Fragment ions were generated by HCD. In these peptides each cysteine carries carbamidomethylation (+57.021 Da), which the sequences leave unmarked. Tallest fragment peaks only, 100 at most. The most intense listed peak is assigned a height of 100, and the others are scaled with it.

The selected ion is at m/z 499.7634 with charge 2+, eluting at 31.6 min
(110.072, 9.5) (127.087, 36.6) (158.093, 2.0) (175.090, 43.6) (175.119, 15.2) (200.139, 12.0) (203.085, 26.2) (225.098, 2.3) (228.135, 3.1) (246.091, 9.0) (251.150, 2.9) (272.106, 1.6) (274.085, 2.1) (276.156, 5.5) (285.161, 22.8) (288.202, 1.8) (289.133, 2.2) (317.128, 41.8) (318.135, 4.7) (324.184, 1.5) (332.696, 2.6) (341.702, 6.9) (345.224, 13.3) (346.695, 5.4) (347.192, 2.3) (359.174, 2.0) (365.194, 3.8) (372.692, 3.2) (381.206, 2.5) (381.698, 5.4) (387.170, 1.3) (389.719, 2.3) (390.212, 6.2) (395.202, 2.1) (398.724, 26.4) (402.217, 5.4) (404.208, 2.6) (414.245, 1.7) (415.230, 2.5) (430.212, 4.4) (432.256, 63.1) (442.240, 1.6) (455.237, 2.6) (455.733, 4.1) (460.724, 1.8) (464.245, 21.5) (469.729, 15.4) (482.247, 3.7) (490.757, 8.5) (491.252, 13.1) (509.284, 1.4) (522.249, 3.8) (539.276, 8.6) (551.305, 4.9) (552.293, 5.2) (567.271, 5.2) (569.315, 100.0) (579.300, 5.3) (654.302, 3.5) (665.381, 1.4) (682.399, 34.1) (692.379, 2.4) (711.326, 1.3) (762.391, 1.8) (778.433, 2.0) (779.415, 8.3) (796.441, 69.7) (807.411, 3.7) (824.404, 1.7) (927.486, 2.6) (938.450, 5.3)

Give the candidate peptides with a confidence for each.
AMNLHSGLR, 99%

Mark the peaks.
[(110.072, "H immonium"), (158.093, "y1-NH3"), (175.090, "a2"), (175.119, "y1"), (200.139, "internal NL-CO"), (203.085, "b2"), (225.098, "internal HS"), (228.135, "internal NL"), (246.091, "internal MN"), (251.150, "internal LH"), (276.156, "y5-H2O(2+)"), (285.161, "y5(2+)"), (288.202, "y2"), (289.133, "a3"), (317.128, "b3"), (332.696, "y6-H2O(2+)"), (341.702, "y6(2+)"), (345.224, "y3"), (359.174, "internal MNL"), (365.194, "internal NLH"), (389.719, "y7-H2O(2+)"), (390.212, "y7-NH3(2+)"), (395.202, "internal LHSG"), (398.724, "y7(2+)"), (402.217, "a4"), (414.245, "y4-H2O"), (415.230, "y4-NH3"), (430.212, "b4"), (432.256, "y4"), (455.237, "y8-H2O(2+)"), (455.733, "y8-NH3(2+)"), (464.245, "y8(2+)"), (490.757, "precursor-H2O(2+)"), (491.252, "precursor-NH3(2+)"), (539.276, "a5"), (551.305, "y5-H2O"), (552.293, "y5-NH3"), (567.271, "b5"), (569.315, "y5"), (654.302, "b6"), (682.399, "y6"), (711.326, "b7"), (778.433, "y7-H2O"), (779.415, "y7-NH3"), (796.441, "y7"), (824.404, "b8"), (927.486, "y8")]

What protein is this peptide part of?
Nuclear protein AMMECR1 (AMMECR1, Q9Y4X0), residues 181 to 189 (not unique: other genes encoding it, 1).

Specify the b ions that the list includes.
b2, b3, b4, b5, b6, b7 and b8.

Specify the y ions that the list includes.
y1, y2, y3, y4, y5, y6, y7 and y8.

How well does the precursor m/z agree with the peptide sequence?
The calculated m/z comes out at 499.7636, for an error of -0.5 ppm.